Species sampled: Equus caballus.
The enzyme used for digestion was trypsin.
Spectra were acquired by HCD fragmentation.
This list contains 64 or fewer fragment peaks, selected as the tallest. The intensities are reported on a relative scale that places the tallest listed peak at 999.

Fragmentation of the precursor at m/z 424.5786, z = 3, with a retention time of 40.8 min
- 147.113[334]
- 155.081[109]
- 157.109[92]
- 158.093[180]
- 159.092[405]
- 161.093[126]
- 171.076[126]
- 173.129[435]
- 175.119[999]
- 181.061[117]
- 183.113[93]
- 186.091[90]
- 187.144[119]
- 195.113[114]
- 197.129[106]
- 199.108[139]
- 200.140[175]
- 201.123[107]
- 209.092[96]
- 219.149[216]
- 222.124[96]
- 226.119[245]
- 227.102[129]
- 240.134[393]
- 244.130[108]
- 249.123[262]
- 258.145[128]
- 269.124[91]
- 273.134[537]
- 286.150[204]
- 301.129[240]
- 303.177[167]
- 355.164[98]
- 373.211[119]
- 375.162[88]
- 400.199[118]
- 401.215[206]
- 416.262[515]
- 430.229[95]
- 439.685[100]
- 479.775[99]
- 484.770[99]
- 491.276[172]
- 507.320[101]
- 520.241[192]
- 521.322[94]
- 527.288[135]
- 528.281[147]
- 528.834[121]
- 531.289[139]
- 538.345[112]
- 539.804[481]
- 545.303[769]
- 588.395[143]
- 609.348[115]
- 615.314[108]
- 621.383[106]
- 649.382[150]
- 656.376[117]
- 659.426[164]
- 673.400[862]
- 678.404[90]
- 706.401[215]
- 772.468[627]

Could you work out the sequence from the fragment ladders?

A precursor at m/z 424.5786 with charge 3+ means a neutral mass of 1270.714 Da.

y ions in order from the C-terminus, measured from water plus a proton (19.018):
y1 175.119: +156.101 = R
y2 303.177: +128.058 = Q
y3 416.262: +113.085 = L/I
y4 545.303: +129.041 = E
y5 673.400: +128.097 = K
y6 772.468: +99.068 = V
Whole peptide (MH+) minus the last y ion: 499.25 = an unresolved gap

Partial sequence: <499.25>VKELQR. I and L are not distinguished.

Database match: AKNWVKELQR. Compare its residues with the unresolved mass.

499.25 Da is AKNW, whose residues add up to 499.254.
Whole peptide: calculated 1270.715 Da, measured 1270.714.

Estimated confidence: confident
Fragment matches:
- 157.109: y1-H2O
- 158.093: y1-NH3
- 159.092: imm. W
- 175.119: y1
- 183.113: b2-NH3
- 200.140: b2
- 240.134: internal KE-H2O
- 258.145: internal KE
- 273.134: internal NW-CO
- 286.150: y2-NH3
- 301.129: internal NW
- 303.177: y2
- 400.199: internal NWV
- 416.262: y3
- 479.775: y7++
- 527.288: y4-H2O
- 528.281: y4-NH3
- 545.303: y4
- 656.376: y5-NH3
- 673.400: y5
- 772.468: y6